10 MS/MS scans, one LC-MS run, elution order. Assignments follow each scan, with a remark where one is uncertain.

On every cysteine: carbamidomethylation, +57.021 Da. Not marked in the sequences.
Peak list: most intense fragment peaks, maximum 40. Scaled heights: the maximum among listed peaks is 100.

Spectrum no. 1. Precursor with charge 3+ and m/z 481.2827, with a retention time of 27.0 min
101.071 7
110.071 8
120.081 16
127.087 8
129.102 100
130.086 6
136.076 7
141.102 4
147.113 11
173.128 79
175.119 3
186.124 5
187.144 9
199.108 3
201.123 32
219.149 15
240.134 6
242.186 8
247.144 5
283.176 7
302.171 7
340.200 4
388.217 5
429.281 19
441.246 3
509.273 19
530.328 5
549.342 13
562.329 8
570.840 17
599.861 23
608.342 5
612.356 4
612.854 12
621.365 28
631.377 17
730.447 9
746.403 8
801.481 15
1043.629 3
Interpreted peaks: 147.11 -> y1 +K | 429.28 -> y4 +PGK | 530.33 -> y5 +T | 631.38 -> y6 +T | 730.45 -> y7 +V | 801.48 -> y8 +A | 1043.63 -> y10 +AK(carb) | 570.84 -> y11²⁺ +P | 621.37 -> y12²⁺ +T | 201.12 -> b2 +TV | 302.17 -> b3 +T | 129.10 -> y1-H2O | 130.09 -> y1-NH3 | 562.33 -> y11-NH3²⁺ | 612.36 -> y12-H2O²⁺ | 612.85 -> y12-NH3²⁺ | 173.13 -> a2 | 186.12 -> int(GK) | 199.11 -> int(TP) | 283.18 -> int(PGK) | 340.20 -> int(PAK(carb)) | 441.25 -> int(TPAK(carb))
Likeliest peptide: TVTPAK(carb)AVTTPGKK
P(correct): 0.85

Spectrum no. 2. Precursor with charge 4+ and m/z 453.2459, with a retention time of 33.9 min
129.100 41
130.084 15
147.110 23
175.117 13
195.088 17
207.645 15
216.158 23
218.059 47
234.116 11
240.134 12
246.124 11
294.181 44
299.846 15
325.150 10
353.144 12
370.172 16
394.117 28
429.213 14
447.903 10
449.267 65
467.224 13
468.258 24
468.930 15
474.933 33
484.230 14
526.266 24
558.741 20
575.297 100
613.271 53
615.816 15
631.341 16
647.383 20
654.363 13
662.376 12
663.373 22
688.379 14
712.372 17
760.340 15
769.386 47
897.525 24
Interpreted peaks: 175.12 -> y1 +R | 216.16 -> y3²⁺ +KK | 647.38 -> y5 +TD | 897.53 -> y7 +HL | 449.27 -> y7²⁺ | 299.85 -> y7³⁺ | 663.37 -> y10²⁺ +PIW(diox) | 474.93 -> y11³⁺ +P | 207.65 -> y3-NH3²⁺ | 654.36 -> y10-H2O²⁺ | 370.17 -> b4-H2O | 467.22 -> b5-H2O | 429.21 -> int(PIW(diox)) | 526.27 -> int(PPIW(diox))
Likeliest peptide: QGTTPPIW(diox)HLTDKKR
P(correct): 0.40

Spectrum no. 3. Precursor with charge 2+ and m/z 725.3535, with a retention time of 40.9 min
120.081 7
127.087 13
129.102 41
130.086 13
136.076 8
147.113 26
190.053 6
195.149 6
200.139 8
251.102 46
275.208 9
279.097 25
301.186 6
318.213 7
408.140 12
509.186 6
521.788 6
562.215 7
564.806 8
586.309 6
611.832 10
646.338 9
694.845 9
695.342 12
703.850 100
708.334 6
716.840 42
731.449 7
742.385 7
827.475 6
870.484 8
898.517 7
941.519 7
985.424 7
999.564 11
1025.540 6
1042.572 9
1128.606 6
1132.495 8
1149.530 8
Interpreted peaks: 147.11 -> y1 +K | 318.21 -> y2 +K(carb) | 742.39 -> y5 +NYF | 870.48 -> y6 +K | 941.52 -> y7 +A | 1042.57 -> y8 +T | 521.79 -> y8²⁺ | 586.31 -> y9²⁺ +E | 279.10 -> b2 +DY | 408.14 -> b3 +E | 509.19 -> b4 +T | 985.42 -> b8 | 1132.50 -> b9 +F | 129.10 -> y1-H2O | 130.09 -> y1-NH3 | 301.19 -> y2-NH3 | 1025.54 -> y8-NH3 | 562.22 -> b5-H2O | 251.10 -> a2 | 716.84 -> prec-NH3²⁺ | 200.14 -> int(AK) | 120.08 -> imm. F | 136.08 -> imm. Y
Likeliest peptide: DYETAKNYFK(carb)K
P(correct): 0.90

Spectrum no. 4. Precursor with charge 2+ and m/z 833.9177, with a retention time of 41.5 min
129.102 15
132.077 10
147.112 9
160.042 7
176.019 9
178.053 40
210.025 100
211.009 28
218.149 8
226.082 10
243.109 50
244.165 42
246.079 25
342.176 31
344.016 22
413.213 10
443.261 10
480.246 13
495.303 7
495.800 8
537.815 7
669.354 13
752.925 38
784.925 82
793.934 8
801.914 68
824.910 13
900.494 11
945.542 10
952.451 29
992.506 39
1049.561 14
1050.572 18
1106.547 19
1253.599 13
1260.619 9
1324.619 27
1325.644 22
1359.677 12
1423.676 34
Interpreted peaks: 147.11 -> y1 +K | 244.17 -> y2 +P | 443.26 -> y4 +AQ | 669.35 -> y6 +PE | 1423.68 -> b12 | 129.10 -> y1-H2O | 900.49 -> b8-H3PO4 | 784.93 -> prec-H3PO4²⁺ | 801.91 -> prec-CH4SO²⁺ | 824.91 -> prec-H2O²⁺
Likeliest peptide: T(ph)M(ox)LLLSRSPEAQPK
P(correct): 0.25
Also possible: TM(ox)LLLSRS(ph)PEAQPK (0.15); TM(ox)LLLS(ph)RSPEAQPK (0.05)
Localization is not certain.

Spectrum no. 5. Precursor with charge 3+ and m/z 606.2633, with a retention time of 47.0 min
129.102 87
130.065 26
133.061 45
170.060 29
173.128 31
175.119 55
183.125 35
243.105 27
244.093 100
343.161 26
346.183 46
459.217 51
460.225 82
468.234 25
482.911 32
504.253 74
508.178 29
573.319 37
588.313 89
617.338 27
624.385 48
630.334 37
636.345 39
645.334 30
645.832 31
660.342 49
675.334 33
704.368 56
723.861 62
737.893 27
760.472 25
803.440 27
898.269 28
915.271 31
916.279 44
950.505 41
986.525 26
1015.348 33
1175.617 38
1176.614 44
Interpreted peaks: 175.12 -> y1 +R | 346.18 -> y3 +GN | 504.25 -> y5 +GT | 617.34 -> y6 +L | 704.37 -> y7 +S | 803.44 -> y8 +V | 915.27 -> b8
Likeliest peptide: KDSEDMGVVVSLGTGNR + an iron(III) ion in place of three protons (+52.911 Da) (site open)
P(correct): 0.40

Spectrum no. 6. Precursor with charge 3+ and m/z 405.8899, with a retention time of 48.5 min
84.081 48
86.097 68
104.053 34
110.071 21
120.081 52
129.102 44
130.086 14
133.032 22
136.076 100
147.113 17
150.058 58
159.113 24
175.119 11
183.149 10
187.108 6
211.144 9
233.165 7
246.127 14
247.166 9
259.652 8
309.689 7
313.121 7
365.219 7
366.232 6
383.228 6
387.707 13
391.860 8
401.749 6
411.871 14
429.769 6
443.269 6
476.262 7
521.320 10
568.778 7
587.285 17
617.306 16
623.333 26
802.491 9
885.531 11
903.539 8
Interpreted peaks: 150.06 -> y1 +M | 313.12 -> y2 +Y | 521.32 -> b5 | 309.69 -> b6²⁺ +P | 366.23 -> b7²⁺ +L | 802.49 -> b8 +A | 401.75 -> b8²⁺ | 903.54 -> b9 +T | 885.53 -> b9-H2O | 443.27 -> b9-H2O²⁺ | 183.15 -> int(PL-CO) | 211.14 -> int(PL) | 383.23 -> int(PLAT) | 84.08 -> imm. K-NH3 | 86.10 -> imm. L/I | 104.05 -> imm. M | 110.07 -> imm. H | 136.08 -> imm. Y
Likeliest peptide: KHGVVPLATYM
P(correct): 0.99

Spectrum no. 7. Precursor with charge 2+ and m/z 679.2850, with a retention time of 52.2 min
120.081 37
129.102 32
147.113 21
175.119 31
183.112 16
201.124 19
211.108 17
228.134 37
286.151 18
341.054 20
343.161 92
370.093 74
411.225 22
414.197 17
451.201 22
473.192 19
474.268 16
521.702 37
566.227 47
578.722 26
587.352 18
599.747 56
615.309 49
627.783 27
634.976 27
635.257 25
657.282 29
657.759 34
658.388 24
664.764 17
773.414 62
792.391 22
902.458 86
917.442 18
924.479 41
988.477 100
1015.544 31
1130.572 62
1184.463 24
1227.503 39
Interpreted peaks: no ion series assigned
Likeliest peptide: no reliable match

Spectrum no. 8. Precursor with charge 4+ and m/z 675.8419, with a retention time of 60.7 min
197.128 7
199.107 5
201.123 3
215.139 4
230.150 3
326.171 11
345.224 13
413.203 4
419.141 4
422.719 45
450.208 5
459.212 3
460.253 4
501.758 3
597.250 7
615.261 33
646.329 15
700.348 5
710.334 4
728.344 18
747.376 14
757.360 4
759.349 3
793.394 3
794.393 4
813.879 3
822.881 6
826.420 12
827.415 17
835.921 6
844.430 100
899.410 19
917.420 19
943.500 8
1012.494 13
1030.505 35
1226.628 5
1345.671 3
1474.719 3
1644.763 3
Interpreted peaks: 345.22 -> y3 +GIR | 460.25 -> y4 +D | 646.33 -> y5 +W | 747.38 -> y6 +T | 844.43 -> y7 +P | 422.72 -> y7²⁺ | 943.50 -> y8 +V | 1345.67 -> y12 | 1474.72 -> y13 +E | 835.92 -> y15²⁺ +PV | 230.15 -> b2 +TK | 759.35 -> b7 | 917.42 -> b9 +GT | 459.21 -> b9²⁺ | 1030.51 -> b10 +I | 1226.63 -> b12 +PV | 1644.76 -> b16 | 822.88 -> b16²⁺ | 826.42 -> y7-H2O | 899.41 -> b9-H2O | 450.21 -> b9-H2O²⁺ | 1012.49 -> b10-H2O | 813.88 -> b16-H2O²⁺ | 197.13 -> int(PV) | 199.11 -> int(PT) | 215.14 -> int(TI) | 326.17 -> int(PVE) | 413.20 -> int(PVES) | 419.14 -> int(ESSD) | 615.26 -> int(PVESSD)
Likeliest peptide: TKVEN(deam)GEGTIPVESSDIVPTWDGIR
P(correct): 0.90

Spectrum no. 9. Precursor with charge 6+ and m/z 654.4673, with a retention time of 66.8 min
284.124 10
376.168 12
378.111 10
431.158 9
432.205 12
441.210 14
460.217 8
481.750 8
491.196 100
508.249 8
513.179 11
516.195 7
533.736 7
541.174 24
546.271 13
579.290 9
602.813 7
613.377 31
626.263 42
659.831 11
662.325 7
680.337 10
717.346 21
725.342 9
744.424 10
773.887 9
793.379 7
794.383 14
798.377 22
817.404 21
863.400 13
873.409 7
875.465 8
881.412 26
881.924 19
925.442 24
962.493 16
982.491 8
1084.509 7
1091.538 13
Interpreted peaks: 613.38 -> y5 | 744.42 -> y6 +M | 875.47 -> y7 +M | 962.49 -> y8 +S | 481.75 -> y8²⁺ | 1091.54 -> y9 +E | 546.27 -> y9²⁺ | 602.81 -> y10²⁺ +L | 659.83 -> y11²⁺ +N | 717.35 -> y12²⁺ +D | 773.89 -> y13²⁺ +L | 817.40 -> y14²⁺ +S | 881.92 -> y15²⁺ +E | 925.44 -> y16²⁺ +S | 798.38 -> y21³⁺ | 508.25 -> b5 | 579.29 -> b6 +A | 680.34 -> b7 +T | 794.38 -> b8 +N | 881.41 -> b9 +S | 441.21 -> b9²⁺ | 873.41 -> y15-NH3²⁺ | 662.33 -> b7-H2O | 863.40 -> b9-H2O | 432.21 -> b9-H2O²⁺ | 533.74 -> b11-NH3²⁺ | 284.12 -> int(PEG) | 431.16 -> int(PEGM(ox))
Likeliest peptide: ALHGEATNSMASDNQPEGM(ox)ISESLDNLESMMPNKVR selected as M+2
P(correct): 0.70
Also possible: ALHGEATNSM(ox)ASDNQPEGMISESLDNLESMMPNKVR selected as M+2 (0.15)
Localization is not certain.

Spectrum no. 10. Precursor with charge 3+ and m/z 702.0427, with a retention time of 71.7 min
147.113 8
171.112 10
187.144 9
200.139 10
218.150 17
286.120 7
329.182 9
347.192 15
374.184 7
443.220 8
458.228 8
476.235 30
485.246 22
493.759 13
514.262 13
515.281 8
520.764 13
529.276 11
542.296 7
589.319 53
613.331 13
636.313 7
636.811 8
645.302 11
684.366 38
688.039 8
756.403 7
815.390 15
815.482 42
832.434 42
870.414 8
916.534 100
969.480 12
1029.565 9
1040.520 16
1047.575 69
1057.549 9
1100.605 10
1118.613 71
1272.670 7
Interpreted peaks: 147.11 -> y1 +K | 218.15 -> y2 +A | 347.19 -> y3 +E | 476.24 -> y4 +E | 589.32 -> y5 +L | 815.48 -> y7 +IL | 916.53 -> y8 +T | 1047.58 -> y9 +M | 1118.61 -> y10 +A | 171.11 -> b2 +VA | 542.30 -> b5 +KQD | 613.33 -> b6 +A | 684.37 -> b7 +A | 493.76 -> b9²⁺ +MK(carb) | 1057.55 -> b10 +A | 529.28 -> b10²⁺ | 200.14 -> y2-H2O | 329.18 -> y3-H2O | 458.23 -> y4-H2O | 1029.57 -> y9-H2O | 515.28 -> y9-H2O²⁺ | 1100.61 -> y10-H2O | 969.48 -> b9-NH3 | 485.25 -> b9-NH3²⁺ | 1040.52 -> b10-NH3 | 520.76 -> b10-NH3²⁺ | 636.31 -> b12-H2O²⁺ | 636.81 -> b12-NH3²⁺ | 374.18 -> int(AMK(carb))
Likeliest peptide: VAKQDAAMK(carb)AMTILLEEAK
P(correct): 0.90

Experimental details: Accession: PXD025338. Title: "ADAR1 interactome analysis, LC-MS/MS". Sampled organism(s): Homo sapiens. Transduced HEK-293T cells lysed in 1% NP-40; anti-FLAG or anti-MYC immunoprecipitation, urea wash and 8 M urea elution; LC-MS/MS on Q Exactive, searched as human isoforms database. The digestion used trypsin. The peptide ions were fragmented by HCD; the mass spectrometer was Q Exactive.